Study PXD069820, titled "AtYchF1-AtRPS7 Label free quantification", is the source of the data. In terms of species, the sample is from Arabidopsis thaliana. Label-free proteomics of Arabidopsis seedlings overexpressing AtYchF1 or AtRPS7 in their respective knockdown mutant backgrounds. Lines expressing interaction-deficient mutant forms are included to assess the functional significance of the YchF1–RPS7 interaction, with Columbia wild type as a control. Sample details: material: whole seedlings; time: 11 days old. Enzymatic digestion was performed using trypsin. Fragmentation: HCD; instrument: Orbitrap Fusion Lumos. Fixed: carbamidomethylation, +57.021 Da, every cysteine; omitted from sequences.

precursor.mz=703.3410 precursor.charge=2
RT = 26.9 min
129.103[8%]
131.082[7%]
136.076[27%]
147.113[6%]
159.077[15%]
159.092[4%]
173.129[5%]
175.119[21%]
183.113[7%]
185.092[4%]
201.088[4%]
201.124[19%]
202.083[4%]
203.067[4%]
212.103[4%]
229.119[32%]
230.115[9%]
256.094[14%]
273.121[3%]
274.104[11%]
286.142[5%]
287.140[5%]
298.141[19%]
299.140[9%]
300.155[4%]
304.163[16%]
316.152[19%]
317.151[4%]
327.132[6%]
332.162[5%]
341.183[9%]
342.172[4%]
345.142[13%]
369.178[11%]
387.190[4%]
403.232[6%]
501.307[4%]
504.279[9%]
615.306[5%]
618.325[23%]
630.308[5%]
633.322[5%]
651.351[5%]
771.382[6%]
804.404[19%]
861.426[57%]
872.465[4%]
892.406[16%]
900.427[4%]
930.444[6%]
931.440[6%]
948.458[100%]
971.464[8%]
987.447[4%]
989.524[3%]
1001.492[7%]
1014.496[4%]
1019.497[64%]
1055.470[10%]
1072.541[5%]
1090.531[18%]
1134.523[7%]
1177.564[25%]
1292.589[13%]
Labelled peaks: y(1) at 175.119 | y(2) at 304.163 | y(3) at 403.232 | y(4) at 504.279 | y(5) at 618.325 | y(6) at 804.404 | y(7) at 861.426 | y(8) at 948.458 | y(9) at 1019.497 | y(10) at 1090.531 | y(11) at 1177.564 | y(12) at 1292.589 | b(2) at 229.119 | b(3) at 316.152 | b(4) at 387.190 | y(2)-NH3 at 287.140 | y(8)-H2O at 930.444 | y(8)-NH3 at 931.440 | y(9)-H2O at 1001.492 | b(3)-H2O at 298.141 | b(4)-H2O at 369.178 | a(2) at 201.124 | internal-SA-CO at 131.082 | internal-SA at 159.077 | internal-DS at 203.067 | internal-SAA-H2O at 212.103 | internal-SAA at 230.115 | internal-DSA-H2O at 256.094 | internal-DSA at 274.104 | internal-DSAA at 345.142 | immonium W at 159.092
Sequences that fit:
1. LDSAASGWNTVER	confident
Theoretical neutral mass: 1404.6634 Da
Error: +2.9 ppm
Backbone bonds with an ion: 12 of 12
Precursor neutral mass: 1404.667 Da
Specificity: one end was not made by the enzyme
Order not shown by the fragments: none